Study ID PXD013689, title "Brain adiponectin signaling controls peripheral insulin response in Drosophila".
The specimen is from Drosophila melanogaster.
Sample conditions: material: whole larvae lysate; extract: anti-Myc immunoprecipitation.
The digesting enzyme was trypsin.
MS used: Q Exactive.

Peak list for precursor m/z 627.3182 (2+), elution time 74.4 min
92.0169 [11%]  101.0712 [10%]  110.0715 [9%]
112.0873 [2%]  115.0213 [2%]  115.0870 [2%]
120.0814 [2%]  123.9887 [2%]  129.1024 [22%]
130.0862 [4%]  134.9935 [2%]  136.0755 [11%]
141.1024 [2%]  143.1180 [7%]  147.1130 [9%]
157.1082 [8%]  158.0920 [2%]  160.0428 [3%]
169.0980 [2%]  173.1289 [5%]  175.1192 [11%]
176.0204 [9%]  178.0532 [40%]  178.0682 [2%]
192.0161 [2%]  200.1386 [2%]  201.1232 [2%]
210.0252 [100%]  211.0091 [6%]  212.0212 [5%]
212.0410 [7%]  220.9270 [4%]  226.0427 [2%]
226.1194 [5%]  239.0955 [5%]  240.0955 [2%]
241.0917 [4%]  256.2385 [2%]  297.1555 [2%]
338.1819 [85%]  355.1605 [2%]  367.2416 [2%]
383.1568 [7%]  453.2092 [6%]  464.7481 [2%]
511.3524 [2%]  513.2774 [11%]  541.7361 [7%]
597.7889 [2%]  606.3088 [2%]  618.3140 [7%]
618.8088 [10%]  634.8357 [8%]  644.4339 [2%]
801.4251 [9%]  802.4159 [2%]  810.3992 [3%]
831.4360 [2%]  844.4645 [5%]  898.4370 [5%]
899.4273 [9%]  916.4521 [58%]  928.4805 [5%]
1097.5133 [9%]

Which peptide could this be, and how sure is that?
RPIYGVDDYR
How sure: 99%

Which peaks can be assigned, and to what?
338.1819 [y2], 916.4521 [b8], 136.0755 [immonium Y], 513.2774 [b4-17], 175.1192 [y1], 618.8088 [precursor-17(2+)], 899.4273 [b8-17], 801.4251 [b7], 157.1082 [y1-18], 618.3140 [precursor-18(2+)], 453.2092 [y3], 898.4370 [b8-18], 112.0873 [immonium R-17], 158.0920 [y1-17], 367.2416 [b3]

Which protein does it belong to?
Gram-negative bacteria-binding protein 3 (GNBP3, Q9NHA8), residues 310 to 319 (other genes whose proteins hold it: 1).

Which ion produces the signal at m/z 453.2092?
The m/z 453.2092 peak is y3, meaning the last 3 residues (DYR), charge 1+.

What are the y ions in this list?
y1, y2 and y3.

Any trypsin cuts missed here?
Zero.